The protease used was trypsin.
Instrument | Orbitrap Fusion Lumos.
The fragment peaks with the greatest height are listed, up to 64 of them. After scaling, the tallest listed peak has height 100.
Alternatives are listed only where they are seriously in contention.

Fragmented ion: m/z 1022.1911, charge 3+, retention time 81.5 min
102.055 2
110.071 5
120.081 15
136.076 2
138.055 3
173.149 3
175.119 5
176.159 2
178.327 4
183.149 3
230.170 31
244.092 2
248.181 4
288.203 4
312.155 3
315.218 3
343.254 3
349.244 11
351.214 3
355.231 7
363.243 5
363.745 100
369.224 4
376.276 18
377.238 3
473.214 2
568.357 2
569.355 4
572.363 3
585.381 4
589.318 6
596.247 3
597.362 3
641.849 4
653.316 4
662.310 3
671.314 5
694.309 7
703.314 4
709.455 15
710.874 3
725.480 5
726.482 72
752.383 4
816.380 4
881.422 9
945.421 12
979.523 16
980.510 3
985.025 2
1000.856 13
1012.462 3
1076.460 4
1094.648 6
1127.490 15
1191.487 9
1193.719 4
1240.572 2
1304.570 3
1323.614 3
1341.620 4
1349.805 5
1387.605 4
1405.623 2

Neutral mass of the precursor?
Using (m/z − 1.00728) × 3, the mass is 3063.551 Da.

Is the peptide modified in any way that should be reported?
Yes, the peptide carries a TMT 6/10/11-plex tag on the N-terminus, oxidation on M2, oxidation on M16 and a TMT 6/10/11-plex tag on K22.

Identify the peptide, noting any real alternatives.
[TMT6plex]-FM[Oxidation]EYEMDLTFVGVVGM[Oxidation]LDPPRK[TMT6plex] (99%)

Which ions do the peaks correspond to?
376.276 y1+ | 315.218 y3++ | 726.482 y4+ | 363.745 y4++ | 377.238 b1+ | 653.316 b3+ | 816.380 b4+ | 945.421 b5+ | 1076.460 b6+ | 1191.487 b7+ | 1304.570 b8+ | 1405.623 b9+ | 709.455 y4-NH3+ | 355.231 y4-NH3++ | 1094.648 y8-CH4SO+ | 1193.719 y9-CH4SO+ | 1349.805 y11-CH4SO+ | 589.318 b3-CH4SO+ | 752.383 b4-CH4SO+ | 881.422 b5-CH4SO+ | 1012.462 b6-CH4SO+ | 1127.490 b7-CH4SO+ | 1240.572 b8-CH4SO+ | 1341.620 b9-CH4SO+ | 1387.605 b9-H2O+ | 349.244 a1+ | 1000.856 precursor-CH4SO+++ | 351.214 internal-PPR | 102.055 E immonium | 120.081 F immonium | 136.076 Y immonium | 230.170 tag ion